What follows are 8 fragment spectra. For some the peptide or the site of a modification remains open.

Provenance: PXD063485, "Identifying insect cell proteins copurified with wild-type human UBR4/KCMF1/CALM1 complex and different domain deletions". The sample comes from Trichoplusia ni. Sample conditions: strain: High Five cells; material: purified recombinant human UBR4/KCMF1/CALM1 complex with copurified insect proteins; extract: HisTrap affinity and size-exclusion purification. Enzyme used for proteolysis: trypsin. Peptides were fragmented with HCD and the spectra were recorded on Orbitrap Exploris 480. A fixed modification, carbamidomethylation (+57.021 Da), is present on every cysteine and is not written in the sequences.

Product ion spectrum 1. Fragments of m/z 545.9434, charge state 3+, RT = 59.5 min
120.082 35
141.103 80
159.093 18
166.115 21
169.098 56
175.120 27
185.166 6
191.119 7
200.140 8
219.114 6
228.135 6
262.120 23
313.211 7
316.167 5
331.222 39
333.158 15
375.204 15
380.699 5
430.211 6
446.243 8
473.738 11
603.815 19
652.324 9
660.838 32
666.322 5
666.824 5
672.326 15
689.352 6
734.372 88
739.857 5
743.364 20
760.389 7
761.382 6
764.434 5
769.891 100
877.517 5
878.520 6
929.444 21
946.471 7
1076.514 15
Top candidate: PAFNLFWAGWDRR [99%]
Fragment matches: 769.891 (y12²⁺), 734.372 (y11²⁺), 141.103 (a2), 169.098 (b2), 331.222 (y2), 120.082 (imm. F), 660.838 (y10²⁺), 175.120 (y1), 262.120 (FN internal), 929.444 (y7-NH3), 166.115 (y2²⁺), 743.364 (y6-NH3), 603.815 (y9²⁺), 159.093 (imm. W), 375.204 (FNL internal), 1076.514 (y8-NH3), 672.326 (y5-NH3), 333.158 (AFN internal), 473.738 (y7²⁺), 652.324 (y10-NH3²⁺), 200.140 (NL-CO internal), 446.243 (AFNL internal), 760.389 (y6), 191.119 (AF-CO internal), 946.471 (y7), 313.211 (y2-H2O), 228.135 (NL internal), 761.382 (y12-NH3²⁺), 430.211 (b4), 689.352 (y5), 219.114 (AF internal), 316.167 (b3), 380.699 (y6²⁺)

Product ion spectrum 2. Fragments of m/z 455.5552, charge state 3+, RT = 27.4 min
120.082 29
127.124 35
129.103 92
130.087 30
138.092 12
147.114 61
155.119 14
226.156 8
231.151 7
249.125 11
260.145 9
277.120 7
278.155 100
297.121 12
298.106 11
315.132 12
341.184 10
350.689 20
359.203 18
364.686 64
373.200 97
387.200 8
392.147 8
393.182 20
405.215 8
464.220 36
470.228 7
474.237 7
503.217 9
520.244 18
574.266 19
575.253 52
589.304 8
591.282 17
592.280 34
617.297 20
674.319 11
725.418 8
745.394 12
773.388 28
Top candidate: no confident match

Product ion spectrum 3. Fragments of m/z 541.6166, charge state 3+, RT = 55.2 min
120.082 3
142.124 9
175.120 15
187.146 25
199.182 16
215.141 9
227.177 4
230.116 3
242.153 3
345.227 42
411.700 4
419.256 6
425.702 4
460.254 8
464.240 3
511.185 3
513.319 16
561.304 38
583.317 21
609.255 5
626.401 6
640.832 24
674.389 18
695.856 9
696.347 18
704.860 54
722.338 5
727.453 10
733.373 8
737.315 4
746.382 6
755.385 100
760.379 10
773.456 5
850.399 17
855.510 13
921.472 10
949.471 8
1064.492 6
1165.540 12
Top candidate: ITQDLEQVITDGLR with a sodium ion in place of a proton (+21.982 Da); the site is not settled [90%]
Fragment matches: 755.385 (y13²⁺), 704.860 (y12²⁺), 345.227 (y3), 561.304 (y5), 187.146 (a2), 640.832 (y11²⁺), 583.317 (y10²⁺), 674.389 (y6), 696.347 (y12-NH3²⁺), 850.399 (b7), 175.120 (y1), 921.472 (a8), 215.141 (b2), 695.856 (y12-H2O²⁺), 949.471 (b8), 460.254 (y4), 746.382 (y13-H2O²⁺), 722.338 (b6), 773.456 (y7), 230.116 (TQ internal)

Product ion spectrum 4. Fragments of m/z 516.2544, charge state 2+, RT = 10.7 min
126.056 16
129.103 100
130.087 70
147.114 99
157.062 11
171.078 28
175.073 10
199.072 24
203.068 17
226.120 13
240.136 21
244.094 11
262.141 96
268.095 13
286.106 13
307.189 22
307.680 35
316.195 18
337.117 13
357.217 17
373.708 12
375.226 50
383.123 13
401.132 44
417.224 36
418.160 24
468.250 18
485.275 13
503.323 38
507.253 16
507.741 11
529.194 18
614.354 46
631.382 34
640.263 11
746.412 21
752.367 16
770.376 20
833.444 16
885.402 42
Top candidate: (pyro)-ESSDQKLDK [75%]; other [25%]
Fragment matches: 129.103 (y1-H2O), 147.114 (y1), 262.141 (y2), 130.087 (y1-NH3), 375.226 (y3), 614.354 (y5-NH3), 401.132 (b4), 885.402 (b8), 503.323 (y4), 417.224 (y7²⁺), 307.680 (y5-NH3²⁺), 631.382 (y5), 171.078 (a2), 199.072 (b2), 418.160 (SSDQ internal), 307.189 (y5-H2O²⁺), 746.412 (y6), 770.376 (b7), 316.195 (y5²⁺), 529.194 (b5), 203.068 (SD internal), 357.217 (y3-H2O), 752.367 (b7-H2O), 507.253 (precursor-H2O²⁺), 833.444 (y7), 383.123 (b4-H2O), 485.275 (DQKL internal), 268.095 (b3-H2O), 286.106 (b3), 373.708 (y6²⁺), 507.741 (precursor-NH3²⁺), 244.094 (DQ internal), 640.263 (b6-NH3), 157.062 (SS-H2O internal), 175.073 (SS internal)

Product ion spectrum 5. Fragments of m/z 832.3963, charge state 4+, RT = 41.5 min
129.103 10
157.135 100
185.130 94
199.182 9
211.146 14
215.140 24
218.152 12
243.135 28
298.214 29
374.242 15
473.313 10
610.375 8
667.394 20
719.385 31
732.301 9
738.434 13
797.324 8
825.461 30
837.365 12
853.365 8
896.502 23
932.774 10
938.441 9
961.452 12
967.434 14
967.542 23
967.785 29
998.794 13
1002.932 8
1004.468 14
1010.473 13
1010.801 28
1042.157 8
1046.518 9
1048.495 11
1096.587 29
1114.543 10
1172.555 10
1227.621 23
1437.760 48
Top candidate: ALLESGANVEDHNEN(deam)GHTPLMEAASAGHVGVAK [75%]; ALLESGANVEDHN(deam)ENGHTPLMEAASAGHVGVAK [15%]; ALLESGAN(deam)VEDHNENGHTPLMEAASAGHVGVAK [5%]
The doubt is over which residue is modified.
Fragment matches, assuming the first: 157.135 (a2), 185.130 (b2), 1437.760 (y15), 719.385 (y15²⁺), 825.461 (y9), 1096.587 (y12), 298.214 (b3), 243.135 (LE internal), 1010.801 (y30³⁺ iso1), 215.140 (LE-CO internal), 896.502 (y10), 967.542 (y11), 1227.621 (y13), 667.394 (y7), 374.242 (y4), 211.146 (PL internal), 1010.473 (y30³⁺), 738.434 (y8), 218.152 (y2), 129.103 (y1-H2O), 473.313 (y5), 1114.543 (y22²⁺), 938.441 (y28³⁺), 610.375 (y6)

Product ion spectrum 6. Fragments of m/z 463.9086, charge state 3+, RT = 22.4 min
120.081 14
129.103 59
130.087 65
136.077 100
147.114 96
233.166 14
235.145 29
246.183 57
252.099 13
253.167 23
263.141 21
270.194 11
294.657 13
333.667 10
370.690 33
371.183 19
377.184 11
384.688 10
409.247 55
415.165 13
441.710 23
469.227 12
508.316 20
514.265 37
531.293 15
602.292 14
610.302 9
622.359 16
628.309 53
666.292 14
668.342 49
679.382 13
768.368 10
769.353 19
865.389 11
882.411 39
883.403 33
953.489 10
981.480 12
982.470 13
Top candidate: IREDNT(-h2o)GNVYVK [90%]
Fragment matches: 136.077 (imm. Y), 147.114 (y1), 130.087 (y1-NH3), 129.103 (y1-H2O), 246.183 (y2), 409.247 (y3), 628.309 (b5), 882.411 (b8), 514.265 (b4), 235.145 (VY-CO internal), 253.167 (b2-NH3), 441.710 (b8²⁺), 263.141 (VY internal), 508.316 (y4), 622.359 (y5), 679.382 (y6), 981.480 (b9), 865.389 (b8-NH3), 270.194 (b2), 377.184 (NVY internal), 953.489 (a9), 768.368 (b7), 384.688 (b7²⁺), 610.302 (b5-H2O)

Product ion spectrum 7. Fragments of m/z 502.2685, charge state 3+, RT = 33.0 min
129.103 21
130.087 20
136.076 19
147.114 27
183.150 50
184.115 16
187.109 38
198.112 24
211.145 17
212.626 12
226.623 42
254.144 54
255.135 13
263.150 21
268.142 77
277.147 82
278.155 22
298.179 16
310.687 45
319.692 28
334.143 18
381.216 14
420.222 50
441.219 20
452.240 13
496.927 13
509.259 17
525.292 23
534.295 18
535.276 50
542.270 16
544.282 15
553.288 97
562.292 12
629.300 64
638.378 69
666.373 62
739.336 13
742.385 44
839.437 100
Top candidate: RTHGTIPLSTYMK [99%]
Fragment matches: 839.437 (y7), 553.288 (b5), 277.147 (b5²⁺), 268.142 (b5-H2O²⁺), 638.378 (a6), 629.300 (y5), 666.373 (b6), 183.150 (IP-CO internal), 535.276 (b5-H2O), 420.222 (y7²⁺), 742.385 (y6), 226.623 (b4²⁺), 147.114 (y1), 198.112 (b3²⁺), 525.292 (a5), 278.155 (y2), 129.103 (y1-H2O), 441.219 (y3), 130.087 (y1-NH3), 136.076 (imm. Y), 211.145 (IP internal), 542.270 (y4), 298.179 (PLS internal), 452.240 (b4), 562.292 (PLSTY internal)

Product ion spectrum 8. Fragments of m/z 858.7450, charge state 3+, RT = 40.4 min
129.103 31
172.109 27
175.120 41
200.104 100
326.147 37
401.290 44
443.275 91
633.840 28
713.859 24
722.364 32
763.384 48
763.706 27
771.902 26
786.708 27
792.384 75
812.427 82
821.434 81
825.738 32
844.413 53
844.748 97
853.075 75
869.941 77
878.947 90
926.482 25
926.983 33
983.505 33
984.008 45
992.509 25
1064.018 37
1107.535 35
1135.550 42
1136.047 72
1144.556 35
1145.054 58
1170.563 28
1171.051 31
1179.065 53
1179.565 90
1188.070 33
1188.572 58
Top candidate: (carb)-GVSGSCNIDVVCPEGDGRRDIIR [40%]; other [60%]
Fragment matches: 200.104 (b2), 443.275 (y7²⁺), 878.947 (y15²⁺), 1179.565 (y21-NH3²⁺), 812.427 (y14-H2O²⁺), 821.434 (y14²⁺), 869.941 (y15-H2O²⁺), 853.075 (precursor-NH3³⁺), 792.384 (y21³⁺), 1136.047 (y20-NH3²⁺), 1145.054 (y20²⁺ iso1), 1188.572 (y21²⁺ iso1), 1179.065 (y21-H2O²⁺), 763.384 (y13-NH3²⁺), 984.008 (y17-H2O²⁺ iso1), 401.290 (y3), 1135.550 (y20-H2O²⁺), 175.120 (y1), 1064.018 (y18-NH3²⁺), 326.147 (b4-H2O), 1107.535 (y19-NH3²⁺), 1144.556 (y20²⁺), 983.505 (y17-H2O²⁺), 1188.070 (y21²⁺), 926.983 (y16-NH3²⁺), 722.364 (y12²⁺), 633.840 (y11-NH3²⁺), 172.109 (a2), 771.902 (y13²⁺), 926.482 (y16-H2O²⁺), 992.509 (y17²⁺)